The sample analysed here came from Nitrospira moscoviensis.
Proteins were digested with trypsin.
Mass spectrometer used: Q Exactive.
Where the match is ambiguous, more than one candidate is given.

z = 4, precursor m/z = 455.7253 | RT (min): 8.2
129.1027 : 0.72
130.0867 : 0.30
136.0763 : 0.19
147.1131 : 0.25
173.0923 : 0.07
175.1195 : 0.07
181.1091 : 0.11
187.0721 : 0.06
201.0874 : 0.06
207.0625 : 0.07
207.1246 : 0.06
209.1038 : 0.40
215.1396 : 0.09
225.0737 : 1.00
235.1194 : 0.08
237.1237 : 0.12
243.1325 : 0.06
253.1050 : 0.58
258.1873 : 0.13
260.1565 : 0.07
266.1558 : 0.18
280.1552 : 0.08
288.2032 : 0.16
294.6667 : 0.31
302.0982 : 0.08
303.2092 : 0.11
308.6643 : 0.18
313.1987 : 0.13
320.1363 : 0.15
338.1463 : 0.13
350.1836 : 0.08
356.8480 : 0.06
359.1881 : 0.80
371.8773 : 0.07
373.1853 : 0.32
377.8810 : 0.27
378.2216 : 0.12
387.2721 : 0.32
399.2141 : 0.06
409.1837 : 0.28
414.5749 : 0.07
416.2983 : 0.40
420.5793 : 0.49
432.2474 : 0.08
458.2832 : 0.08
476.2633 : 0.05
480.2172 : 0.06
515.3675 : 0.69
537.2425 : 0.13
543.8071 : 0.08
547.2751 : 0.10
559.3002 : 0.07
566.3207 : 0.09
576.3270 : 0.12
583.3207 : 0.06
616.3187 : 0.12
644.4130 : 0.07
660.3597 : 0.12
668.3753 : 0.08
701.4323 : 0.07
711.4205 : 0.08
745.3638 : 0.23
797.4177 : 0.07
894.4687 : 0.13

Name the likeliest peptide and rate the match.
HAEAAGM[Oxidation]KNPHLDEGVK (secure, 99%)

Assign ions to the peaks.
{"129.1027": "y1-18", "130.0867": "y1-17", "147.1131": "y1", "181.1091": "a2", "209.1038": "b2", "320.1363": "b3-18", "338.1463": "b3", "399.2141": "y7^2+", "409.1837": "b4", "432.2474": "y4", "480.2172": "b5", "537.2425": "b6", "547.2751": "y5", "660.3597": "y6", "797.4177": "y7", "894.4687": "y8"}

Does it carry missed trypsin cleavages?
1, located after K8.